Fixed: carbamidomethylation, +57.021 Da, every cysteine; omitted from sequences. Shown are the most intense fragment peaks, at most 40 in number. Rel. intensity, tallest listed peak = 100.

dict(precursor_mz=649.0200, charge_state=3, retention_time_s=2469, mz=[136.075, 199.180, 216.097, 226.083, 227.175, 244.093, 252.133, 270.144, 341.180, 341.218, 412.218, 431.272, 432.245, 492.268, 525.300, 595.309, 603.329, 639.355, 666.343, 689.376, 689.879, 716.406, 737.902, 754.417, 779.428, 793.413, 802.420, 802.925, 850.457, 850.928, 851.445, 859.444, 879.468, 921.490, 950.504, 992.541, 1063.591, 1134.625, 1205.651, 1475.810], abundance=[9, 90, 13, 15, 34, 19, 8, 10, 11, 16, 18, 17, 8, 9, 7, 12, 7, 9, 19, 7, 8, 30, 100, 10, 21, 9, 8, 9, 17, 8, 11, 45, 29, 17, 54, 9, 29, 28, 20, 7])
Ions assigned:
imm. Y	136.08
a2	199.18
b2	227.18
int PTA-H2O	252.13
int PTA	270.14
int PTAA	341.18
b3	341.22
int PTAAA	412.22
int PTAAAI	525.30
y15++	737.90
b8-NH3	793.41
y17-H2O++	850.46
y17++	859.44
Peptide: IINEPTAAAIAYGLDKKVG as its M+1 isotope
Assignment confidence: 40%
Other possibilities: IIN[Deamidated]EPTAAAIAYGLDKKVG, probability 20%
A deamidated peptide is hard to tell from a heavier isotope of the unmodified one.
Neutral mass: 1944.038 Da (M+1 peak)

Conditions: Organism of origin: Homo sapiens. These are HCD spectra.